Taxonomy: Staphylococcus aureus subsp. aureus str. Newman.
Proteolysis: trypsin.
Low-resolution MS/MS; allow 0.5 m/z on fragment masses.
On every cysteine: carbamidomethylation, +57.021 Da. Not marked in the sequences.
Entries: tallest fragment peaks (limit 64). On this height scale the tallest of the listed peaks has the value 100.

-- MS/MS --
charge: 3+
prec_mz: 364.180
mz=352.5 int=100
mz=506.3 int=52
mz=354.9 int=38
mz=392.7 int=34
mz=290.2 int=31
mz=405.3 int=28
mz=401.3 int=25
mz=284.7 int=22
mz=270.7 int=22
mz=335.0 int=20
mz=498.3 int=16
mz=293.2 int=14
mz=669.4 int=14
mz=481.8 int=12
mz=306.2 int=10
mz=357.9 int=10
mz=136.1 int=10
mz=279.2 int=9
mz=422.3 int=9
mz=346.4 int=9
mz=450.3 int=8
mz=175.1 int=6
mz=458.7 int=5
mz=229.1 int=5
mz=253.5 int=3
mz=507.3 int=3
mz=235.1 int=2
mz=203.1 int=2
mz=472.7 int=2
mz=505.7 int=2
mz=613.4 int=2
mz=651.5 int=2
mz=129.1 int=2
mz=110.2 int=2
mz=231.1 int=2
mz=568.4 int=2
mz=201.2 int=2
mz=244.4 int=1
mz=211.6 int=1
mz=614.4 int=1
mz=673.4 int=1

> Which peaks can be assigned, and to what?
y1 175.1; y2 290.2; y3 405.3; y4 506.3; y4^2+ 253.5; y5 669.4; y8^2+ 481.8; b4 422.3; b5^2+ 293.2; b7^2+ 401.3; b8^2+ 458.7; y8-H2O^2+ 472.7; b3-NH3 or b8^3+ 306.2; b6-H2O^2+ or y5^2+ 335.0; Y immonium 136.1; y4 isotope 507.3

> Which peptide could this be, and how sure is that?
KGHVYTDDR (prob. 0.99)

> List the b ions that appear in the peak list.
b4, b5, b7 and b8.

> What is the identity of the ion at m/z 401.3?
The ion b7^2+ accounts for m/z 401.3: the first 7 residues (KGHVYTD), charge 2+.

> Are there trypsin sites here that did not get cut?
1, after K1.